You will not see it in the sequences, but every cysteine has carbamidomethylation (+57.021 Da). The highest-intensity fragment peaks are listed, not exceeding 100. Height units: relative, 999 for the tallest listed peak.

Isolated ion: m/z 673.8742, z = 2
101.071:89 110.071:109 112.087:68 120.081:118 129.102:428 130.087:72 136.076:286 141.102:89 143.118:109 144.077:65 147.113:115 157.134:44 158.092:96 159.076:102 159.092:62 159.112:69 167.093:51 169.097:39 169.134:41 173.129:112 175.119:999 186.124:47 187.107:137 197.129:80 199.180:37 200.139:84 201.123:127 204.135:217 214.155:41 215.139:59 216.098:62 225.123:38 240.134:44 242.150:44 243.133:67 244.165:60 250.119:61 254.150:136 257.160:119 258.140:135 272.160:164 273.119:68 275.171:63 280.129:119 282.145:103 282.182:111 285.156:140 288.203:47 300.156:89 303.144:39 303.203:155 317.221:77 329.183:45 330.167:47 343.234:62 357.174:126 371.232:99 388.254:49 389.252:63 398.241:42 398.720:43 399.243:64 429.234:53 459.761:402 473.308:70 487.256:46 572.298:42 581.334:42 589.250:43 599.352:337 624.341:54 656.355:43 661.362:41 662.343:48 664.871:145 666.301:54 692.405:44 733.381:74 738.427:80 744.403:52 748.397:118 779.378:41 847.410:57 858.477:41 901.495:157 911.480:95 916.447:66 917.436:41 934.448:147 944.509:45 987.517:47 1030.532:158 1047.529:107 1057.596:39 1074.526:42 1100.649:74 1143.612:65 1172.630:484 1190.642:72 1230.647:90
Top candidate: VSLEYRPVIDR 99%
Molecular formula: C60H99N17O18
Monoisotopic mass: 1345.7354 Da
Mass error: -1.2 ppm
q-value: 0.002
Residues the ladder does not order: L3-E4, Y5-R6, P7-V8
Identified fragments:
112.087 → imm R-17
136.076 → imm Y
158.092 → y1-17
159.112 → a2
169.097 → b2-18
175.119 → y1
187.107 → b2
273.119 → y2-17
282.182 → b3-18
330.167 → internal-SLE
429.234 → b4
459.761 → y7^2+
581.334 → y5-18
599.352 → y5
624.341 → y10^2+
664.871 → parent-18^2+
738.427 → y6-17
748.397 → b6
901.495 → y7-17
944.509 → b8
1030.532 → y8-17
1057.596 → b9
1143.612 → y9-17
1172.630 → b10
1230.647 → y10-17

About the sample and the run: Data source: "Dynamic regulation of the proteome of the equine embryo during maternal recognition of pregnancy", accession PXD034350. This one is from Equus caballus. Recorded for this sample: material: embryo (conceptus). The digestion used trypsin. How were the spectra acquired? On Q Exactive HF, using HCD.